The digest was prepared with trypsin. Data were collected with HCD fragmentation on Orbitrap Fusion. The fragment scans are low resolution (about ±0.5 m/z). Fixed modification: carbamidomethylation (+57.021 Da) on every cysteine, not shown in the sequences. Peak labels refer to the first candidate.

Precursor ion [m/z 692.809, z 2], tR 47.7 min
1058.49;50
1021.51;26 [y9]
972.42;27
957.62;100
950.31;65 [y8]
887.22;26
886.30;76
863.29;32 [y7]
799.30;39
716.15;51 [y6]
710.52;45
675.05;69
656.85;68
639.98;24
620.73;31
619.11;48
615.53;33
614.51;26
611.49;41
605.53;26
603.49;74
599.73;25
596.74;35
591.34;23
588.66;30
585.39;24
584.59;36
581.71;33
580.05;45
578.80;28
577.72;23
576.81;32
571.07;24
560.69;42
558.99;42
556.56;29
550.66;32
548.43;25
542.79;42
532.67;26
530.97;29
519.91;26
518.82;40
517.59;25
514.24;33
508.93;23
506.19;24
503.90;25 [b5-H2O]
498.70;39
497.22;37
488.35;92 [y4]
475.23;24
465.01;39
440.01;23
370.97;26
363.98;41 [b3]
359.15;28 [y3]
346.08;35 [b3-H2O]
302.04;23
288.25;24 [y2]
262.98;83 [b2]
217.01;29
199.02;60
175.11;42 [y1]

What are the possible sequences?
M[Oxidation]DTASM[Oxidation]LDEAIR - confident

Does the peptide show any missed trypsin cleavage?
It has none.

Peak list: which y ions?
y1, y2, y3, y4, y6, y7, y8 and y9.

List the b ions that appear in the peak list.
b2 and b3.